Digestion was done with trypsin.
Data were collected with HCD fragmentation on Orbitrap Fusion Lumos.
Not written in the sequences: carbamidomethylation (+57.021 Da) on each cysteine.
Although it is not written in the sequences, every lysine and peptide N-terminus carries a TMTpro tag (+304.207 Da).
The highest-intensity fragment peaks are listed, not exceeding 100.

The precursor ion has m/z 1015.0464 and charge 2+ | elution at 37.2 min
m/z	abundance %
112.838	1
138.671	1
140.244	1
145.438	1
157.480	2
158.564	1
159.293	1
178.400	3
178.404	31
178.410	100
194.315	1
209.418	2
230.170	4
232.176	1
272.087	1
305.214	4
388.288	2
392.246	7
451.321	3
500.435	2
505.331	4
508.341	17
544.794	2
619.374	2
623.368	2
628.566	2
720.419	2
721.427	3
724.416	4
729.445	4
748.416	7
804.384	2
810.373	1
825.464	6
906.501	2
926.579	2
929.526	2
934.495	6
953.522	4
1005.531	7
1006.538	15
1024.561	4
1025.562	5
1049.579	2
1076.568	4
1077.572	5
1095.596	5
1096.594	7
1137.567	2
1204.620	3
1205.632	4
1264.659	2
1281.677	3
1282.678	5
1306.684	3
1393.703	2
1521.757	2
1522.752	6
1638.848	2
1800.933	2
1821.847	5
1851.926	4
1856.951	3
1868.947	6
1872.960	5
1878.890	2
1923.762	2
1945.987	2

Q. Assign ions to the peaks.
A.
  305.214 cleaved tag
  392.246 b1
  451.321 y1
  505.331 b2
  508.341 y2
  619.374 b3
  623.368 y3
  720.419 a4
  724.416 y4
  748.416 b4
  825.464 y5
  906.501 a5
  934.495 b5
  953.522 y6
  1005.531 b6
  1006.538 p-NH3++
  1024.561 y7
  1025.562 y7 iso1
  1076.568 b7
  1077.572 b7 iso1
  1095.596 y8
  1096.594 y8 iso1
  1204.620 b8
  1264.659 y9-NH3
  1281.677 y9
  1393.703 y10-NH3
  1521.757 b11

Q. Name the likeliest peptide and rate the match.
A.
  SINEWAAQTTDGK [confident]

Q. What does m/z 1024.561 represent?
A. You are looking at y7 at m/z 1024.561, which corresponds to the last 7 residues (AQTTDGK), charge 1+.

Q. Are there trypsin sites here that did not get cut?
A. It has none.

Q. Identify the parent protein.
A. Serpin H1 (SERPINH1, P50454), residues 172 to 184.

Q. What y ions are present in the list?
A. y1, y2, y3, y4, y5, y6, y7, y8 and y9.